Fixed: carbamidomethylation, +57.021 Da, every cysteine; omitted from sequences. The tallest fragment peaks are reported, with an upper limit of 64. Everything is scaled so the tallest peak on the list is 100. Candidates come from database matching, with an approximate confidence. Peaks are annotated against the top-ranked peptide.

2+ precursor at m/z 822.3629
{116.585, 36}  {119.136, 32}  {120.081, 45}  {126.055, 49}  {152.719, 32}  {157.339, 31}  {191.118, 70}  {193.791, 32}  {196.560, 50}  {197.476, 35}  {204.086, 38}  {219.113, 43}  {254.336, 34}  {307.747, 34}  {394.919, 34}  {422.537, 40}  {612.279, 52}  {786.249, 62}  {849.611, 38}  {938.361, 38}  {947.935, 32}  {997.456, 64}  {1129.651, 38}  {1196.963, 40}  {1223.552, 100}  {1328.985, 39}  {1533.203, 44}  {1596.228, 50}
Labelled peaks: y8 997.456; y10 +PE 1223.552; y10^2 612.279; b2 +AF 219.113; a2 191.118; imm F 120.081
Proposed sequence: AFSDPETDENVTYR (confidence 0.60)
Observed mass: 1642.711 Da

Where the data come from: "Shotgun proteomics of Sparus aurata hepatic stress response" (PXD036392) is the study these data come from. The specimen is from Sparus aurata. Recorded for this sample: material: liver; trial: net handling; time: 45 days. Protease for the digest: trypsin. Instrument | Q Exactive.